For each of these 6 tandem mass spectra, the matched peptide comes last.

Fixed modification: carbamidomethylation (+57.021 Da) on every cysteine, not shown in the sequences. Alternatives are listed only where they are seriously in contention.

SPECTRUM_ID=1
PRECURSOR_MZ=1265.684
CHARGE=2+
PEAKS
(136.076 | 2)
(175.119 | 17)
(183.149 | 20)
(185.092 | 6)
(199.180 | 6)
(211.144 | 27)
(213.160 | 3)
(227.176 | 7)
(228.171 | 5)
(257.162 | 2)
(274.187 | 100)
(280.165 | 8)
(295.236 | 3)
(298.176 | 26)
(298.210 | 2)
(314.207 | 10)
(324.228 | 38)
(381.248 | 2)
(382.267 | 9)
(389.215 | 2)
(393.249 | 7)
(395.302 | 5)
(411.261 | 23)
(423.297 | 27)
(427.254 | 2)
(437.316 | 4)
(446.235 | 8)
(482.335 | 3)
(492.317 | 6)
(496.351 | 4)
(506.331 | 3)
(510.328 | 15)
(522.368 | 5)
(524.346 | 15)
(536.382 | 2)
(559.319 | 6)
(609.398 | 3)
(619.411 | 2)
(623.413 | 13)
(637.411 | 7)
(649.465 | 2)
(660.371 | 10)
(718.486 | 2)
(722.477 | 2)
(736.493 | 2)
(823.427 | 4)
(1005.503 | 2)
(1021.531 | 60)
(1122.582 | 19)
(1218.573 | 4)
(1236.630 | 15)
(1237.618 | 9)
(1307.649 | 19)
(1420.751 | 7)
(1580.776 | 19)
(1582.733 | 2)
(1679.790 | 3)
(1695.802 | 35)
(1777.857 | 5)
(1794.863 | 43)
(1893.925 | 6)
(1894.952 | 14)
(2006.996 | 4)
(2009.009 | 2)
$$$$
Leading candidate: LLSPILVVDCLANTPTYTLGDVR
Certainty: almost certain, 99%
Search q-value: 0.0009
Annotated peaks: [(136.076, "imm(Y)"), (175.119, "y1"), (183.149, "PI-CO internal"), (185.092, "SP internal"), (199.180, "a2"), (211.144, "PI internal"), (213.160, "LV internal"), (227.176, "b2"), (257.162, "y2-NH3"), (274.187, "y2"), (280.165, "LSP-H2O internal"), (298.176, "LSP internal"), (314.207, "b3"), (324.228, "PIL internal"), (389.215, "y3"), (393.249, "b4-H2O"), (411.261, "b4"), (423.297, "PILV internal"), (427.254, "LVVD internal"), (446.235, "y4"), (496.351, "a5"), (506.331, "b5-H2O"), (522.368, "PILVV internal"), (524.346, "b5"), (559.319, "y5"), (619.411, "b6-H2O"), (660.371, "y6"), (718.486, "b7-H2O"), (736.493, "b7"), (823.427, "y7"), (1021.531, "y9"), (1122.582, "y10"), (1236.630, "y11"), (1307.649, "y12"), (1420.751, "y13"), (1580.776, "y14"), (1695.802, "y15"), (1777.857, "y16-NH3"), (1794.863, "y16"), (1893.925, "y17"), (2006.996, "y18")]

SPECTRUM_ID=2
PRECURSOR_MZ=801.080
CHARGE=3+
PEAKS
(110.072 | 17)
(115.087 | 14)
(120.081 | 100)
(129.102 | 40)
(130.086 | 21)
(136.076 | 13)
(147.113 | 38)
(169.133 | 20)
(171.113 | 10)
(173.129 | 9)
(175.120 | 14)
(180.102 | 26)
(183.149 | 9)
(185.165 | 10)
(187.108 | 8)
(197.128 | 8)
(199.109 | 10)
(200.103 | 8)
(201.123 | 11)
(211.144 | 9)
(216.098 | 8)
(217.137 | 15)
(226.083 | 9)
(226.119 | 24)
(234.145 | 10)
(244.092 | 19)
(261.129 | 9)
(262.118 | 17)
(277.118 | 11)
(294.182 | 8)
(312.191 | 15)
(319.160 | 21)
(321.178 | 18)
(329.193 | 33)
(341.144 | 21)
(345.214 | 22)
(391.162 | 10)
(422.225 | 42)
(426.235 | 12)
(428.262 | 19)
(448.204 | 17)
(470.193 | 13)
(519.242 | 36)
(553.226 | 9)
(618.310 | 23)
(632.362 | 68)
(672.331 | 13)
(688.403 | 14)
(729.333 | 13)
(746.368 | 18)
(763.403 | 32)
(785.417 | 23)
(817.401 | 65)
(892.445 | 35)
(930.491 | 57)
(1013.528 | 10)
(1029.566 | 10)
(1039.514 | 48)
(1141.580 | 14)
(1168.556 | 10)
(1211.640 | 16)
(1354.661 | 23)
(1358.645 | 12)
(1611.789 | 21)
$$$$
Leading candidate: KTFPTINPQDETVIAQVAEGDK
Certainty: highly likely, 90%
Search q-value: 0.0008
Annotated peaks: [(120.081, "imm(F)"), (129.102, "y1-H2O"), (130.086, "y1-NH3"), (147.113, "y1"), (294.182, "PTI-H2O internal"), (312.191, "PTI internal"), (319.160, "y3"), (341.144, "PQD internal"), (426.235, "PTIN internal"), (448.204, "y4"), (519.242, "y5"), (618.310, "y6"), (688.403, "b6"), (746.368, "y7"), (785.417, "b7-NH3"), (817.401, "y8"), (930.491, "y9"), (1029.566, "y10"), (1354.661, "b12-H2O")]

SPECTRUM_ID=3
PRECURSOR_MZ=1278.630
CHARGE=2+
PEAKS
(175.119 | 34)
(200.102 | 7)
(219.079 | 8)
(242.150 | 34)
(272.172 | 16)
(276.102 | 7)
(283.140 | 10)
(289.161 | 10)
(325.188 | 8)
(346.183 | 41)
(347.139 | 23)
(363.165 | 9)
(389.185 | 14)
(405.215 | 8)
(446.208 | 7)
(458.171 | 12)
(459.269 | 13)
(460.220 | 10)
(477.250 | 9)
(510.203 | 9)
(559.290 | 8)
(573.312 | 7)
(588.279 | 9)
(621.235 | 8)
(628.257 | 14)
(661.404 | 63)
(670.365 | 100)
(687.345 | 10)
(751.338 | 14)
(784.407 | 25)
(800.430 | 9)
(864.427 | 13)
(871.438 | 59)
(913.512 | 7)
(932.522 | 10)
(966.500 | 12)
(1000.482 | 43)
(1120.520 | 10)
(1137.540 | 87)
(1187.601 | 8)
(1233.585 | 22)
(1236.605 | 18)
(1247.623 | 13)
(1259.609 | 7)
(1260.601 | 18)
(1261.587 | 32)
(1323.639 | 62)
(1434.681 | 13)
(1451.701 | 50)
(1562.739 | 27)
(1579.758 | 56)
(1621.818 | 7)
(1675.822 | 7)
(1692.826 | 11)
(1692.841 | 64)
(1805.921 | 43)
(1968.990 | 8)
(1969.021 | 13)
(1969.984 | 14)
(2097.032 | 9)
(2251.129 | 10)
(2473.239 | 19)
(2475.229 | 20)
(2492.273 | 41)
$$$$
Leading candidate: IQM(+15.99)AQYLLQQSVHESNPNLGGGR
Certainty: almost certain, 99%
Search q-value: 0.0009
Annotated peaks: [(175.119, "y1"), (200.102, "AQ internal"), (219.079, "M(+15.99)A internal"), (242.150, "b2"), (276.102, "QM(+15.99) internal"), (289.161, "y3"), (325.188, "b3-CH4SO"), (346.183, "y4"), (347.139, "QM(+15.99)A internal"), (363.165, "AQY internal"), (389.185, "b3"), (405.215, "QYL internal"), (459.269, "y5"), (460.220, "b4"), (510.203, "M(+15.99)AQY internal"), (573.312, "y6"), (588.279, "b5"), (670.365, "y7"), (687.345, "b6-CH4SO"), (751.338, "b6"), (784.407, "y8"), (800.430, "b7-CH4SO"), (864.427, "b7"), (871.438, "y9"), (913.512, "b8-CH4SO"), (1000.482, "y10"), (1120.520, "y11-NH3"), (1137.540, "y11"), (1236.605, "y12"), (1323.639, "y13"), (1434.681, "y14-NH3"), (1451.701, "y14"), (1562.739, "y15-NH3"), (1579.758, "y15"), (1675.822, "y16-NH3"), (1692.841, "y16"), (1805.921, "y17"), (1968.990, "y18"), (1969.984, "y18 13C"), (2097.032, "y19"), (2251.129, "y21-CH4SO")]

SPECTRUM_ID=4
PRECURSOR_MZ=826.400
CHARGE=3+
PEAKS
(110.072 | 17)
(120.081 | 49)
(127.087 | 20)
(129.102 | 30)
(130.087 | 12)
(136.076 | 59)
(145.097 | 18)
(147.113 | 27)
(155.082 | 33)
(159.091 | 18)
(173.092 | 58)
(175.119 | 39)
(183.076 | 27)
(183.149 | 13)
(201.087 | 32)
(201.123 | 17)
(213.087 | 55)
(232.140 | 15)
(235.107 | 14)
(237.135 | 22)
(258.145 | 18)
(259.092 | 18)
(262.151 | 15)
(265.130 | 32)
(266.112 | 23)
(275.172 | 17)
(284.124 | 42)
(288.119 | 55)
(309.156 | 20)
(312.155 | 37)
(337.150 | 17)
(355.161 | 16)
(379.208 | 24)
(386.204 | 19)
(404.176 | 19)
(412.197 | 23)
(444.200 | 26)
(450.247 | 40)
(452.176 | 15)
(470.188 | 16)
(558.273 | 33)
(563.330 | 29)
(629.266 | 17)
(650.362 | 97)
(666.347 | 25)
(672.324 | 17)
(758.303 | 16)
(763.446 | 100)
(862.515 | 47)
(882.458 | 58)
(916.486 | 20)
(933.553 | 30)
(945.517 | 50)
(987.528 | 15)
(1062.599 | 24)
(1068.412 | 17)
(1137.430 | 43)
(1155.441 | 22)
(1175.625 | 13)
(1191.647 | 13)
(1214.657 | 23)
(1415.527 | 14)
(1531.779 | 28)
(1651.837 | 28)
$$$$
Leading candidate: EATADFPDVWMNIAHIYVEQK
Certainty: highly likely, 90%
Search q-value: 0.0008
Annotated peaks: [(110.072, "imm(H)"), (120.081, "imm(F)"), (129.102, "y1-H2O"), (130.087, "y1-NH3"), (136.076, "imm(Y)"), (147.113, "y1"), (159.091, "imm(W)"), (173.092, "a2"), (183.076, "b2-H2O"), (201.087, "b2"), (258.145, "y2-NH3"), (275.172, "y2"), (284.124, "b3-H2O"), (288.119, "TAD internal"), (312.155, "PDV internal"), (355.161, "b4-H2O"), (386.204, "y3-H2O"), (470.188, "b5-H2O"), (666.347, "y5"), (916.486, "y7"), (987.528, "y8"), (1214.657, "y10"), (1531.779, "y12")]

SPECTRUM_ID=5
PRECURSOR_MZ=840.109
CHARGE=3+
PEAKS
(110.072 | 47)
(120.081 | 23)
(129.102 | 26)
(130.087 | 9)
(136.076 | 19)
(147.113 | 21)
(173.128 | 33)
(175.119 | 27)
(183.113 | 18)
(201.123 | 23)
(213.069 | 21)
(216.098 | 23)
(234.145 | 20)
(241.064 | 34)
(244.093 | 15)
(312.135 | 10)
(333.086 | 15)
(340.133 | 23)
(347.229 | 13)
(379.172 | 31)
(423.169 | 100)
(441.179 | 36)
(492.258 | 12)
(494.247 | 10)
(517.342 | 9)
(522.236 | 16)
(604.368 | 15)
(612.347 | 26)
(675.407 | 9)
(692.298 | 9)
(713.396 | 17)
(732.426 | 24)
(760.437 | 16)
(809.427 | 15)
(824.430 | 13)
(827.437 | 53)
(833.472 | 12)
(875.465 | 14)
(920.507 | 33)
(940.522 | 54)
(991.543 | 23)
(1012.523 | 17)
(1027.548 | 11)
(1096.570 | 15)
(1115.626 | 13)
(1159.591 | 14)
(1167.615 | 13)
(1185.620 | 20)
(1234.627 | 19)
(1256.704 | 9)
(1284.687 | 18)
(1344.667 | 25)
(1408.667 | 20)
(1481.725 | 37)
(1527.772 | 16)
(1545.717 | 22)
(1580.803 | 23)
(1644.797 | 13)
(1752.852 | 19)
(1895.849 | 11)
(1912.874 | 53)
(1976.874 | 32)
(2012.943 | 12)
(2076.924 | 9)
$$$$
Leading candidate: RDNLLTNLSSAVNEASTGASGLLSK
Certainty: almost certain, 99%
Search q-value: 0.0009
Annotated peaks: [(129.102, "y1-H2O"), (130.087, "y1-NH3"), (147.113, "y1"), (216.098, "GAS internal"), (234.145, "y2"), (347.229, "y3"), (604.368, "y6"), (612.347, "b5"), (675.407, "y7"), (713.396, "b6"), (732.426, "y8"), (809.427, "b7-H2O"), (827.437, "b7"), (833.472, "y9"), (920.507, "y10"), (940.522, "b8"), (991.543, "y11"), (1027.548, "b9"), (1096.570, "b10-H2O"), (1167.615, "b11-H2O"), (1185.620, "b11"), (1234.627, "y13"), (1256.704, "a12"), (1284.687, "b12"), (1527.772, "b14"), (1580.803, "b15-H2O")]

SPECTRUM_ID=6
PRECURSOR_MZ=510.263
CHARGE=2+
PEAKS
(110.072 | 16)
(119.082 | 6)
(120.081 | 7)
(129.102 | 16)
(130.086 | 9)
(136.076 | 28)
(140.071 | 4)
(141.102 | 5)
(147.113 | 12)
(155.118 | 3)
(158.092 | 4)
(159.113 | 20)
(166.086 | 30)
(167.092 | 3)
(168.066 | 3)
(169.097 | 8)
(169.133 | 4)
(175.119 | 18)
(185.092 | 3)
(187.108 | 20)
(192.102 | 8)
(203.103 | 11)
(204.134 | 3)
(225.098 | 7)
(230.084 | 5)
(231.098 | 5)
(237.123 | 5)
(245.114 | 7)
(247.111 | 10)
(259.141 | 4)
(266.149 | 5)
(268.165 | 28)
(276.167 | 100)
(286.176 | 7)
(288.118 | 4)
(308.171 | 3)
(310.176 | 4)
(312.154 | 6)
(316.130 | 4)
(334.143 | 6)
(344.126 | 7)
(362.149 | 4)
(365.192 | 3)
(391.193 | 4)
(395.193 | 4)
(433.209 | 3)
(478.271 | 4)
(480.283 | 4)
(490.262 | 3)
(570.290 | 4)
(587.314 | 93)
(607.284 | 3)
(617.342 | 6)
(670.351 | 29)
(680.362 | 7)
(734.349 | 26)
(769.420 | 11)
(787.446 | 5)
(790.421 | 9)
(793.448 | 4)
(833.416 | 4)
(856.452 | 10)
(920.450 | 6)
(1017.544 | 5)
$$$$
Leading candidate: VSVM(+15.99)PVDTR
Certainty: almost certain, 99%
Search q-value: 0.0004
Annotated peaks: [(158.092, "y1-NH3"), (159.113, "a2"), (169.097, "b2-H2O"), (175.119, "y1"), (187.108, "b2"), (237.123, "y4-NH3++"), (247.111, "VM(+15.99) internal"), (259.141, "y2-NH3"), (268.165, "b3-H2O"), (276.167, "y2"), (286.176, "b3"), (312.154, "PVD internal"), (316.130, "SVM(+15.99)-H2O internal"), (334.143, "SVM(+15.99) internal"), (391.193, "y3"), (433.209, "b4"), (490.262, "y4"), (570.290, "y5-NH3"), (587.314, "y5"), (670.351, "y6-CH4SO"), (680.362, "b7-CH4SO"), (734.349, "y6"), (769.420, "y7-CH4SO"), (833.416, "y7"), (856.452, "y8-CH4SO"), (920.450, "y8")]

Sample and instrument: Species listed for the study: Spodoptera frugiperda and Trichoplusia ni. The proteins were cleaved with trypsin. Fragment peaks have been charge-reduced to 1+ wherever their charge could be determined.